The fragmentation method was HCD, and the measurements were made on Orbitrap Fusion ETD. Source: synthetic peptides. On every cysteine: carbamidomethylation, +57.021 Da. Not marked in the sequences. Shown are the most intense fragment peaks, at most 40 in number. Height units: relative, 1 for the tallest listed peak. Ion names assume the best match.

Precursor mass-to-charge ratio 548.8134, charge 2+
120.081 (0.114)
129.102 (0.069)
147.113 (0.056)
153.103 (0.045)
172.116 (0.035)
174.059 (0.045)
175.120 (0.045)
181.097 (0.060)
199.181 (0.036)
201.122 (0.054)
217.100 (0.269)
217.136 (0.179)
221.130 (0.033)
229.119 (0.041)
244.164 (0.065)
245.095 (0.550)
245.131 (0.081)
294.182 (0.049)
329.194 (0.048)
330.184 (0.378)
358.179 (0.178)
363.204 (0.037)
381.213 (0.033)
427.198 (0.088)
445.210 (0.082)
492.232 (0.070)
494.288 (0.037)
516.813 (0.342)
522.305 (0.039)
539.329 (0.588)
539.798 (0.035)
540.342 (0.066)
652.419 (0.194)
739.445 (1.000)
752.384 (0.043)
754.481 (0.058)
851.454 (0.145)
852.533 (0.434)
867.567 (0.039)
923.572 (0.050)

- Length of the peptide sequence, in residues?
  10 amino acid residues.

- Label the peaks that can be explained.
  y1: 175.120
y3: 329.194
y5: 539.329
y6: 652.419
y7: 739.445
y8: 852.533
y9: 923.572
b1: 174.059
b2: 245.095
b3: 358.179
b4: 445.210
y5-NH3: 522.305
b4-H2O: 427.198
a2: 217.100
a3: 330.184
precursor-H2O²⁺: 539.798
internal-LS: 201.122
y5 M+1: 540.342

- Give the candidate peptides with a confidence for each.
  1) [+42.0106]-MALSLPLGPR - 99%

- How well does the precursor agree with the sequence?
  Theoretical m/z 548.8128; mass error +1.1 ppm.